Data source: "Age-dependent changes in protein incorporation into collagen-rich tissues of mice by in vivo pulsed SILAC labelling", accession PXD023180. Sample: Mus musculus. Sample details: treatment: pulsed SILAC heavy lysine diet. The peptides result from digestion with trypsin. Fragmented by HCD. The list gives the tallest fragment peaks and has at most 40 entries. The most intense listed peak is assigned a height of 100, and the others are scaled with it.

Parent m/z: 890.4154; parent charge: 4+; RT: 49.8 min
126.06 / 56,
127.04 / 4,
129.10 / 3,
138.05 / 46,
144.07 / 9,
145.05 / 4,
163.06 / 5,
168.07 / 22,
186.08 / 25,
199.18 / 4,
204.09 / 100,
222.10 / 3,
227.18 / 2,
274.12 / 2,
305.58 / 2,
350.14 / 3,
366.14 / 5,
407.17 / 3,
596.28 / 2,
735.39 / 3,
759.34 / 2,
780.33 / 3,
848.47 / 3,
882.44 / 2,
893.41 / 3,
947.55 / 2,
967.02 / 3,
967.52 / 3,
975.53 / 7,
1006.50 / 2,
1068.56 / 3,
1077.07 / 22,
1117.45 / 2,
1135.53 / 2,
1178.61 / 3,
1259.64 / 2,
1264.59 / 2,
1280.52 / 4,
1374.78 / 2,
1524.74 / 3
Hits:
1. NSFNISNLLVLHLSHNK plus an N-glycan near 1607 Da; its composition is open, taking the precursor as the M+2 isotope peak, probability 0.90
Precursor neutral mass: 3557.632 Da
Annotation: 129.10 y1-H2O, 138.05 HexNAc fragment oxonium, 144.07 HexNAc fragment oxonium, 168.07 HexNAc-2H2O oxonium, 186.08 HexNAc-H2O oxonium, 199.18 internal LL-CO, 204.09 HexNAc oxonium, 227.18 internal LL, 366.14 HexHexNAc oxonium, 735.39 y6, 759.34 b7-H2O, 848.47 y7, 947.55 y8, 975.53 Y0 2+, 1077.07 Y1 2+, 1178.61 Y2 2+, 1259.64 Y3 2+, 1374.78 y12